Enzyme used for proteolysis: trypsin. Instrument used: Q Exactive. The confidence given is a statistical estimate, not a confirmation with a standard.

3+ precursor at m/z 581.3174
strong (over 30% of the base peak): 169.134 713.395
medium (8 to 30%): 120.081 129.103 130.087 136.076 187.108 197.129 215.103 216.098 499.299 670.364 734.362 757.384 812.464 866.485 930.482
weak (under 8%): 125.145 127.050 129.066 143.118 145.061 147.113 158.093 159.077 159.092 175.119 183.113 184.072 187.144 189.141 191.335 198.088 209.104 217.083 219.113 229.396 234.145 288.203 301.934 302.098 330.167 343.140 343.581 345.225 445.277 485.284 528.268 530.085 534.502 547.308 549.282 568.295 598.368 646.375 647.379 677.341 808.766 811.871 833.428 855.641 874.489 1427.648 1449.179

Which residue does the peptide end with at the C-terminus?
Residue: arginine (R).

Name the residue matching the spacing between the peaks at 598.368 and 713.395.
The peaks are 115.027 apart, matching aspartate (D) with residue mass 115.027.

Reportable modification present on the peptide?
Yes, list oxidation on M14.

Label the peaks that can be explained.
{"y1 +R": 175.119, "y3 +LG": 345.225, "y5 +GM[+15.9949]": 549.282, "y6 +Q": 677.341, "y7 +G": 734.362, "y8 +V": 833.428, "y9 +P": 930.482, "b3^2+ +RTG": 158.093, "b5 +AI": 499.299, "b6 +V": 598.368, "b7 +D": 713.395, "b8 +V": 812.464, "y5-CH4SO": 485.284, "y7-CH4SO": 670.364, "y9-CH4SO": 866.485, "GA internal": 129.066, "TG internal": 159.077, "VP-CO internal": 169.134, "VD-CO internal": 187.108, "VP internal": 197.129, "VD internal": 215.103}

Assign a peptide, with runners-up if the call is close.
  RTGAIVDVPVGQGM[+15.9949]LGR, very high

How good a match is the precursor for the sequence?
Error in ppm: -0.1 (calculated m/z 581.3174).

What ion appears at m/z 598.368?
The signal at m/z 598.368 is annotated b6: the first 6 residues (RTGAIV), charge 1+.

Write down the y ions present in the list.
y1, y3, y5, y6, y7, y8 and y9.